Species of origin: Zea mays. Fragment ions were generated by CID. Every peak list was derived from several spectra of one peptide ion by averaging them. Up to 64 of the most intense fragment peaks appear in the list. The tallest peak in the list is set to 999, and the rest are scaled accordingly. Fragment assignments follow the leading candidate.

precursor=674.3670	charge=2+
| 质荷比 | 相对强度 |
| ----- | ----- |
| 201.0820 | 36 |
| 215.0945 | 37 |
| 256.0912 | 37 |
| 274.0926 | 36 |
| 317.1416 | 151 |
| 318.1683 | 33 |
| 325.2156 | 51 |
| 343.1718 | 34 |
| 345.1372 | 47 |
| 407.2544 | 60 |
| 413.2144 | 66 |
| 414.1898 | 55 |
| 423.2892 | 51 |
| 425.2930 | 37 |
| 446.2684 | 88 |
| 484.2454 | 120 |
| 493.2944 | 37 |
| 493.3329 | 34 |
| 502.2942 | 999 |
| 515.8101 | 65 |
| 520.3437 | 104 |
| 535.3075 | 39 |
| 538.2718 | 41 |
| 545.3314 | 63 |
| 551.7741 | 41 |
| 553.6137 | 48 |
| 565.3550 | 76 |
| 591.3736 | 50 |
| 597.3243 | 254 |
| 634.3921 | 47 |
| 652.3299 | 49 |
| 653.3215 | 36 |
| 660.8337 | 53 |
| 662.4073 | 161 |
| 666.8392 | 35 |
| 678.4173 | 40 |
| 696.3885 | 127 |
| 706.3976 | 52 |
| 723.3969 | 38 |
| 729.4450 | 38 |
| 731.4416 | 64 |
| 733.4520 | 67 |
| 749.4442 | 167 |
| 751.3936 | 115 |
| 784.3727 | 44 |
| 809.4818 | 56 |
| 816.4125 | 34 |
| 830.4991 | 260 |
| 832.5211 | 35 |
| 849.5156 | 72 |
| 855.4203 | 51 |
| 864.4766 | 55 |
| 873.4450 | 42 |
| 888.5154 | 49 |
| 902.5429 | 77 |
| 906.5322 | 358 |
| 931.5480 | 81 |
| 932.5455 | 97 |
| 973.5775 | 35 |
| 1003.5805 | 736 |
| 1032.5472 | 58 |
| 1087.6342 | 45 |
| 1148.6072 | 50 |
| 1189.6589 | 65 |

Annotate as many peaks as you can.
* 317.14 = a4+
* 345.14 = b4+
* 413.21 = y4+
* 423.29 = internal PLVL
* 484.25 = y5+
* 493.29 = y10-H2O++
* 502.29 = y10++
* 520.34 = internal PPLVL
* 591.37 = internal PPLVLA
* 597.32 = y6+
* 652.33 = b7+
* 696.39 = y7+
* 723.40 = a8+
* 751.39 = b8+
* 809.48 = y8+
* 864.48 = b9+
* 888.52 = y9-H2O+
* 906.53 = y9+
* 1003.58 = y10+
* 1189.66 = y12+

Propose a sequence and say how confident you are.
ASGEPPLVLAASVH (secure)

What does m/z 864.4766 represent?
The signal at m/z 864.4766 corresponds to b9+, namely the first 9 residues (ASGEPPLVL), charge 1+.

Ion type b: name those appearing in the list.
b4, b7, b8 and b9.